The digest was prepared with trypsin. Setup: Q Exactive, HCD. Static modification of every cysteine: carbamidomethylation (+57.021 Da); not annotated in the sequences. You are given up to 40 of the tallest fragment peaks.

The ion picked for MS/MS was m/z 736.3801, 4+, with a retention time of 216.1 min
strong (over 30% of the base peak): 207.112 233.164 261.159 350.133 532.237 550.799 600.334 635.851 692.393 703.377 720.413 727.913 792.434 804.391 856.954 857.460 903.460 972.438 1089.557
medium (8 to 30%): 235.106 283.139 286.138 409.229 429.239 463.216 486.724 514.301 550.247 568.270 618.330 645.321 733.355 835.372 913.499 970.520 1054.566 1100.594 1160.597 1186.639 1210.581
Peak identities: none made
Call: no peptide assigned